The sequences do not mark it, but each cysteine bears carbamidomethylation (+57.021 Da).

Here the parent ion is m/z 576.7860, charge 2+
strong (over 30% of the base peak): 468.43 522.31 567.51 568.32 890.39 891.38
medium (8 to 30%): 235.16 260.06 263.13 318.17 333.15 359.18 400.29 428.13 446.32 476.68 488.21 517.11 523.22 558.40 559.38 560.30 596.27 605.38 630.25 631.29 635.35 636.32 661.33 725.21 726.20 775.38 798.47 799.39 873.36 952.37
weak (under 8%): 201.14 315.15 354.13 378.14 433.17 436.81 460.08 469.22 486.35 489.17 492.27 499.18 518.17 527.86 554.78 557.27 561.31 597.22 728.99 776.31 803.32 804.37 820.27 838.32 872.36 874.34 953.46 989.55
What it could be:
- YVDNTNLSAR, 99%
Elemental formula: C48H77N15O18
Precursor error: +0.3 ppm
Bonds covered: 7 of 9
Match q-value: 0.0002
Residues whose order the peaks leave open: S8-R10
Peaks accounted for: a2 (235.16) | b2 (263.13) | y3-H2O (315.15) | y3 (333.15) | b3 (378.14) | y4 (446.32) | b4 (492.27) | y5 (560.30) | y5 isotope (561.31) | parent-H2O 2+ (567.51) | y6 (661.33) | y7 (775.38) | y7 isotope (776.31) | b7-NH3 (803.32) | b7-NH3 isotope (804.37) | b7 (820.27) | y8-H2O (872.36) | y8-NH3 (873.36) | y8-NH3 isotope (874.34) | y8 (890.39) | y8 isotope (891.38) | y9 (989.55)

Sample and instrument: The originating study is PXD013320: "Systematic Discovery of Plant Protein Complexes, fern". Source organism: Ceratopteris richardii. Recorded for this sample: run type: fraction series; material: frond extract; extract: native extract, size exclusion chromatography. The sample was digested using trypsin. Measurements were performed with Orbitrap Fusion as the instrument. MS2 resolution: low (0.5 m/z tolerance).